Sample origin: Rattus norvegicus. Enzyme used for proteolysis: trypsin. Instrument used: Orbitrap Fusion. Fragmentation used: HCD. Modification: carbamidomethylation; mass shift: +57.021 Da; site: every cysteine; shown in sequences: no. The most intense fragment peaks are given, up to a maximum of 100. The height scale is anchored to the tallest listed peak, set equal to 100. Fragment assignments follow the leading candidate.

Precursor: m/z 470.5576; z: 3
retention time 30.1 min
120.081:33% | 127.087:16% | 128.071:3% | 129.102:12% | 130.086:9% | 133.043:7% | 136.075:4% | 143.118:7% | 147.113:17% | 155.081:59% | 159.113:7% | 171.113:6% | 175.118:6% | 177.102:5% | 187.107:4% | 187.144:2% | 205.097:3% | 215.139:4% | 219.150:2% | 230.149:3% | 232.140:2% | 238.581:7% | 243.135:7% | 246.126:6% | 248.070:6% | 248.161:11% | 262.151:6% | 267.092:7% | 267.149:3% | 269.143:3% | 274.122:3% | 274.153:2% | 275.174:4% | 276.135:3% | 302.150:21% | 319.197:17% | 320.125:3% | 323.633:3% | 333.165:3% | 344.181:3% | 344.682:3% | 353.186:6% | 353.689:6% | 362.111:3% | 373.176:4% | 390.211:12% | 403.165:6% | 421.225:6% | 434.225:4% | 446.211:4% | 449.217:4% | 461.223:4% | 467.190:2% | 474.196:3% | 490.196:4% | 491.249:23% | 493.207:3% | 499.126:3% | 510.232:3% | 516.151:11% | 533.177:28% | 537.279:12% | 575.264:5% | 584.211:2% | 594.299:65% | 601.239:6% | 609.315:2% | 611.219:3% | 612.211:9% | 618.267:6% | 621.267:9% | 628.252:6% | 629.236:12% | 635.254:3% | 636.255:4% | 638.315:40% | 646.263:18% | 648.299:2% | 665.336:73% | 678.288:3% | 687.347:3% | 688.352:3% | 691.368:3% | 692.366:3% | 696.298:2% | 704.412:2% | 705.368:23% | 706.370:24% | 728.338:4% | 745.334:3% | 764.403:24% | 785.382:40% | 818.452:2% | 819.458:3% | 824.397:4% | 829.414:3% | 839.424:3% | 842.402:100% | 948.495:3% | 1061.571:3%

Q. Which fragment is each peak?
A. 175.118: y1, 262.151: y2, 390.211: y3, 537.279: y4, 269.143: y4++, 594.299: y5, 665.336: y6, 764.403: y7, 248.070: b2, 362.111: b3, 533.177: b5, 646.263: b6, 745.334: b7, 516.151: b5-NH3, 628.252: b6-H2O, 629.236: b6-NH3, 133.043: a1, 618.267: a6, 276.135: internal-AGF, 120.081: imm. F

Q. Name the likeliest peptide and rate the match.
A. CSNNGLVAGFQSR
Conf.: 0.99

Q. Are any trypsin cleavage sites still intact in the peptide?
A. Zero missed sites.

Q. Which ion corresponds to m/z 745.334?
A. mz=745.334; ion=b7; description=the first 7 residues (CSNNGLV), charge 1+

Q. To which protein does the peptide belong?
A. Dermatopontin (Predicted), isoform CRA_a (Dpt, A0A096MJF1), residues 107 to 119.